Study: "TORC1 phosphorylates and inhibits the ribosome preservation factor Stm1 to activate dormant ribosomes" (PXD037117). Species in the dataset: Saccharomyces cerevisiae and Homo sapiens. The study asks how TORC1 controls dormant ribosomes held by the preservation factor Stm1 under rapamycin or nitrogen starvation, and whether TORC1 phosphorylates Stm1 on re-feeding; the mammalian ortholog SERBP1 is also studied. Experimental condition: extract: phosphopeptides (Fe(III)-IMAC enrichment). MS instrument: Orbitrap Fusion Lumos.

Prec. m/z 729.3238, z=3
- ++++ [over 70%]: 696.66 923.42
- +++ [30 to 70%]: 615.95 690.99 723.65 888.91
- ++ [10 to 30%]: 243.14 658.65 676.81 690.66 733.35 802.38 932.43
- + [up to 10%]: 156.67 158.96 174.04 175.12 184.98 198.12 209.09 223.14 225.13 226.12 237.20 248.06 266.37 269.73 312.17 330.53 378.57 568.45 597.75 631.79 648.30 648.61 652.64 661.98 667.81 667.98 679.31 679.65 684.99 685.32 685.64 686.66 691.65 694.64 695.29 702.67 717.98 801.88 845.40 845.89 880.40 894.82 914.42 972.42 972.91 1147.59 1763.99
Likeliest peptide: NKS(+79.97)SSHIGSVSNSSSSDRNR
Probability correct: 0.95
Modified residues: phosphorylation on S3 | Theoretical neutral mass: 2184.9509 Da | Error: -0.6 ppm | Bonds covered: 9 of 19
Assigned peaks:
* 175.12 = y1+
* 223.14 = y3++
* 225.13 = b2-H2O+
* 226.12 = b2-NH3+
* 243.14 = b2+
* 312.17 = b3-H3PO4+
* 648.30 = y12++
* 648.61 = y18+++
* 667.81 = y13-H2O++
* 676.81 = y13++
* 696.66 = precursor-H3PO4+++
* 723.65 = precursor-NH3+++
* 733.35 = y14++
* 801.88 = y15++
* 802.38 = y15++ M+1
* 845.40 = y16++
* 845.89 = y16++ M+1
* 888.91 = y17++
* 923.42 = y18-H3PO4++
* 972.42 = y18++
* 972.91 = y18++ M+1